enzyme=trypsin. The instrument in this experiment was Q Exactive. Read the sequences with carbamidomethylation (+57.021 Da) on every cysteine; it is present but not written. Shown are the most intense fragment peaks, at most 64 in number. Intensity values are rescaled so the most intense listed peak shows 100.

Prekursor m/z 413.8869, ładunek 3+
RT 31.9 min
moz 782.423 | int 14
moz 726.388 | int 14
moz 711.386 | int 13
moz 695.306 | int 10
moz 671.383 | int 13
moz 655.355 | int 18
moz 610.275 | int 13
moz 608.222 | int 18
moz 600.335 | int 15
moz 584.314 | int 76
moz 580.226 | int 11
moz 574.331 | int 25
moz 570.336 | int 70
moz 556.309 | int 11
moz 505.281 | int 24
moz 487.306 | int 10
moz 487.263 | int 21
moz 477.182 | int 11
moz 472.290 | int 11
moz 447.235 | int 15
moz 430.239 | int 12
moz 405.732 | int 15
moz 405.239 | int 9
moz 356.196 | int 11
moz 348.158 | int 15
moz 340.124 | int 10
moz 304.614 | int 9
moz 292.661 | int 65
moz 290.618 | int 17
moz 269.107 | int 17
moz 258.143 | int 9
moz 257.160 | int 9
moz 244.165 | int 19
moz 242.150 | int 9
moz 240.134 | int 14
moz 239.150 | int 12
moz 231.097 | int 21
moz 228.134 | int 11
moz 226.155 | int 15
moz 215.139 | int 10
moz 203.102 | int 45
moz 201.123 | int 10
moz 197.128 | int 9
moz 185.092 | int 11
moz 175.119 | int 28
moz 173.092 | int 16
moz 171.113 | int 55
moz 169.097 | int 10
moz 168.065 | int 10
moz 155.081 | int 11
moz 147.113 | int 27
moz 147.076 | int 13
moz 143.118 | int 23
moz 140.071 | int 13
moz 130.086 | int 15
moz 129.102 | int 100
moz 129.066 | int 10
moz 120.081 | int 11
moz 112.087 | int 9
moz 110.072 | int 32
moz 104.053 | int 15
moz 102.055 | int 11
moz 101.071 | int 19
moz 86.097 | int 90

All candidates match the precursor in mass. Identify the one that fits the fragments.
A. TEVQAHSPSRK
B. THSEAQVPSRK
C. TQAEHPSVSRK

(A)
b and y ions that find a matching peak: 8 for A, 2 for B and 2 for C.

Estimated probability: 99%
Peak identities: 101.071: immonium Q | 102.055: immonium E | 110.072: immonium H | 112.087: immonium R-NH3 | 129.102: y1-H2O | 130.086: y1-NH3 | 147.113: y1 | 203.102: a2 | 231.097: b2 | 356.196: y6++ | 447.235: y8-NH3++ | 487.306: y4 | 505.281: y9++ | 574.331: y5 | 711.386: y6 | 782.423: y7